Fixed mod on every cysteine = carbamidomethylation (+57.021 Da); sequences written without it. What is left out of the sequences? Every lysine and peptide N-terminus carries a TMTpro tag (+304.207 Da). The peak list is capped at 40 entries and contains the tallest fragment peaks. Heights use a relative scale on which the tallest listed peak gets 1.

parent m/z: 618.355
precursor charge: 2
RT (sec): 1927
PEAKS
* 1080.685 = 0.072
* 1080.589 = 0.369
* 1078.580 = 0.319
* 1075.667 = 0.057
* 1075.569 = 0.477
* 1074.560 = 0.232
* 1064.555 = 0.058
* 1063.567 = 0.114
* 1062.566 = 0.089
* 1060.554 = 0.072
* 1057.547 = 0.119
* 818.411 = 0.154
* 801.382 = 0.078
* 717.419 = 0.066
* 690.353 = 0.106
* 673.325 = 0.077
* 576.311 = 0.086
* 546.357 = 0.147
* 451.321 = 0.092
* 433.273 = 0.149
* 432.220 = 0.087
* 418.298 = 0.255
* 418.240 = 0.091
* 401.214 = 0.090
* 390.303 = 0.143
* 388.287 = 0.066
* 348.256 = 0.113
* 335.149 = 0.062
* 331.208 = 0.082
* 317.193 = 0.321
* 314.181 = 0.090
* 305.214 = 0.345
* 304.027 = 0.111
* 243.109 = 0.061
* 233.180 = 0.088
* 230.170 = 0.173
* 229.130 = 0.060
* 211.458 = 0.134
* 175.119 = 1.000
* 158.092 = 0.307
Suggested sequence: IQNGTSGVR (confident)
Calculated monoisotopic mass: 1234.6954 Da
Bonds covered: 7 of 8
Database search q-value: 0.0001
Protein: Heterogeneous nuclear ribonucleoprotein H2 (Hnrnph2, Q6AY09)
Taxon: Rattus norvegicus
Observed mass: 1234.695 Da
Ion assignments: y1 (175.119), y3 (331.208), y4 (418.240), y6 (576.311), y7 (690.353), y8 (818.411), b1 (418.298), b2 (546.357), b4 (717.419), y1-NH3 (158.092), y3-NH3 (314.181), y4-NH3 (401.214), y7-NH3 (673.325), y8-NH3 (801.382), a1 (390.303), internal QN (243.109), cleaved tag (305.214)

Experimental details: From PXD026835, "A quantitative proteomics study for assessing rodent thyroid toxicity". The sample was obtained from Rattus norvegicus. Conditions of this sample: strain: Wistar (RjHan:WI), male; material: liver; fraction: 2. Protease used: trypsin. Recorded with HCD fragmentation (instrument: Q Exactive HF).